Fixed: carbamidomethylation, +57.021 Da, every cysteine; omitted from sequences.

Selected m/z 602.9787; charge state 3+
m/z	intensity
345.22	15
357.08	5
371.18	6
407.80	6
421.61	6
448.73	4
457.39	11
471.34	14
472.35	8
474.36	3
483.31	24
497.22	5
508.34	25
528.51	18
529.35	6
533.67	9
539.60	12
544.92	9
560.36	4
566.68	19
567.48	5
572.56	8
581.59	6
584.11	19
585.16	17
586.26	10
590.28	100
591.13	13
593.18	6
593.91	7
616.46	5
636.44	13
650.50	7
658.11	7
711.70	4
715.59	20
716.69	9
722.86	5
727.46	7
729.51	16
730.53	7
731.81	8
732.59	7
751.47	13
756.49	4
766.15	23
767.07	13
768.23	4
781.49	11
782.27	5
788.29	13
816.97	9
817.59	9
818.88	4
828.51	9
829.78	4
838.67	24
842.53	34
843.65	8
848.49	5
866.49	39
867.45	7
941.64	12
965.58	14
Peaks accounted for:
345.22: y3 +GIR
508.34: y4 +Y
636.44: y5 +Q
751.47: y6 +D
866.49: y7 +D
965.58: y8 +V
483.31: y8++
781.49: y13++
838.67: y14++ +N
616.46: b5
729.51: b6 +L
842.53: b7 +I
941.64: b8 +V
471.34: b8++
650.50: b11++ +DDQ
816.97: b14++ +YGI
848.49: y7-H2O
730.53: b6 iso1
843.65: b7 iso1
867.45: y7 iso1
Candidate peptides:
1. MNEKILIVDDQYGIR (probable, 90%)
PTMs: none; Elemental formula: C79H131N21O25S; Precursor mass error: -11.2 ppm; Bonds covered: 11 of 14; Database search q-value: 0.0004; Protein: Sporulation initiation phosphotransferase F (spo0F, P06628); Residues: 2-16; Taxon: Bacillus subtilis; Neutral mass: 1805.914 Da; Order not fixed by the main ion series: E3-I5, G13-I14

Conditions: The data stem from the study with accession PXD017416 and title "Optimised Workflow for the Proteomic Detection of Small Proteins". In terms of species, the sample is from Bacillus subtilis subsp. subtilis str. 168. For digestion, trypsin was used. The experiment used CID for fragmentation. Fragment m/z values are accurate only to about 0.5.